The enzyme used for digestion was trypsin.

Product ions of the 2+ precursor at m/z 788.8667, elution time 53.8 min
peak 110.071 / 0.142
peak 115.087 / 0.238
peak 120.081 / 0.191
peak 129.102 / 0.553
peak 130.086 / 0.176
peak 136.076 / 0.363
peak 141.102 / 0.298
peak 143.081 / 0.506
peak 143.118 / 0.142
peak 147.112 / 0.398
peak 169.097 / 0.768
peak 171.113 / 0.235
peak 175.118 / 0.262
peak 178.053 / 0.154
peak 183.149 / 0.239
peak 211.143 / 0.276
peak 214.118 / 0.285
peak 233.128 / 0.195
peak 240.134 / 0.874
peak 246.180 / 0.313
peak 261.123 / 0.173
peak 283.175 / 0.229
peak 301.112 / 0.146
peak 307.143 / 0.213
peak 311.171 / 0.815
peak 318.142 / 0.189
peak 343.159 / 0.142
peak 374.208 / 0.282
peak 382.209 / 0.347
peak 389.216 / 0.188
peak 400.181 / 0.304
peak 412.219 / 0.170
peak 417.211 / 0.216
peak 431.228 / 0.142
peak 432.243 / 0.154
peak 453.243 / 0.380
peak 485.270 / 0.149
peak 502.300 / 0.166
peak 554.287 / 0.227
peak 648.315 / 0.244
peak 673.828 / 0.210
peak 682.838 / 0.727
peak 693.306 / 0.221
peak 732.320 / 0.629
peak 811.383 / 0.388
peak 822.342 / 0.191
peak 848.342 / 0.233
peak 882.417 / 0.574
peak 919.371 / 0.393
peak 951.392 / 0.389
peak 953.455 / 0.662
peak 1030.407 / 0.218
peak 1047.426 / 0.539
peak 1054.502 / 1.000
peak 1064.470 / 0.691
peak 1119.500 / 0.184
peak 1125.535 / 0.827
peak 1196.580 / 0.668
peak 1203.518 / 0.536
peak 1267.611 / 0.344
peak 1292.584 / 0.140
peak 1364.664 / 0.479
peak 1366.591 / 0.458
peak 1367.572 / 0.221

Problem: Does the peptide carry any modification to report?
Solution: No, there is none to report.

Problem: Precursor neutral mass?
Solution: From (m/z − 1.00728) × 2 we get 1575.719 Da.

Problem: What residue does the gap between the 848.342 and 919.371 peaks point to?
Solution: The residue mass of alanine (A) is 71.037, which matches the gap of 71.029.

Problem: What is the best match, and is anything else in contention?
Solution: {"LPYGVQADEDDAQR": 0.99}

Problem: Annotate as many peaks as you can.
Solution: y1 175.118 | y7 848.342 | y8 919.371 | y9 1047.426 | y12 1366.591 | y13++ 732.320 | b2 211.143 | b3 374.208 | b4 431.228 | b11 1203.518 | y9-NH3 1030.407 | a2 183.149 | int. PYG 318.142 | int. PYGV 417.211 | imm(Y) 136.076
Probable co-eluting peptide: AAAPAAATAAYSEADVK [z=2] - b2 143.081 | y1 147.112 | b3 214.118 | y2 246.180 | b4 311.171 | b5 382.209 | y4 432.243 | b6 453.243 | y6 648.315 | y7 811.383 | y8 882.417 | y9 953.455 | y10 1054.502 | y11 1125.535 | y12 1196.580 | y13 1267.611 | y14 1364.664